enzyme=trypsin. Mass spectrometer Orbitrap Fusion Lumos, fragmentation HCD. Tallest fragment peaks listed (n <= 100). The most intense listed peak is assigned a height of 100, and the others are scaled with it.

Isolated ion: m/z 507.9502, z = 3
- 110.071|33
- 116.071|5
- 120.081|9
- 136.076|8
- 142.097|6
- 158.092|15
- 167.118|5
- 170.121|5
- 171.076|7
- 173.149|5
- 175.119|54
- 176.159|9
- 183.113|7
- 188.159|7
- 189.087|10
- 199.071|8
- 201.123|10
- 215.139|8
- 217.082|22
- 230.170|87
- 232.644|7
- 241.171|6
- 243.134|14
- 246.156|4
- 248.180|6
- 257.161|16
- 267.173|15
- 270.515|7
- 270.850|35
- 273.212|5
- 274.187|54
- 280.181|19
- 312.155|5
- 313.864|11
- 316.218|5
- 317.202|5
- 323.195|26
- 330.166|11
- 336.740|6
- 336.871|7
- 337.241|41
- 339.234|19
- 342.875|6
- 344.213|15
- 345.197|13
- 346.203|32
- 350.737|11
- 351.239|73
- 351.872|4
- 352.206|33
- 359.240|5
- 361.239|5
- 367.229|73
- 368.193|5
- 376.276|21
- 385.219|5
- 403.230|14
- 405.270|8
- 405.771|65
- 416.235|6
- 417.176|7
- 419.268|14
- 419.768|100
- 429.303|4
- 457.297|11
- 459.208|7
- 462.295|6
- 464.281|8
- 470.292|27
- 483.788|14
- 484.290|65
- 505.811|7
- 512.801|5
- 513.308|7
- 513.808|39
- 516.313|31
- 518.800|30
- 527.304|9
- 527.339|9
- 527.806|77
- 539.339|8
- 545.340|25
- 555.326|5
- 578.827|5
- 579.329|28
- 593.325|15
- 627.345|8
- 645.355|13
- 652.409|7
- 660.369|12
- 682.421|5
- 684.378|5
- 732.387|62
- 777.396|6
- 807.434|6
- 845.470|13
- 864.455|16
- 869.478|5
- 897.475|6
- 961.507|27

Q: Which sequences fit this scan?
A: [TMT6plex]-HPPPGFDSVIAR, probability 0.99

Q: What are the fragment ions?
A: 110.07: imm(H); 120.08: imm(F); 158.09: y1-NH3; 175.12: y1; 230.17: intact tag; 232.64: b2++; 246.16: y2; 339.23: a1; 359.24: y3; 367.23: b1; 464.28: b2; 545.34: y5; 660.37: y6; 807.43: y7; 864.46: y8; 961.51: y9
Likely co-fragmented peptide: [TMT6plex]-NK[TMT6plex]HESMISELEVR [z=4] - 274.19: y2; 403.23: y3; 516.31: y4; 645.36: y5; 732.39: y6; 845.47: y7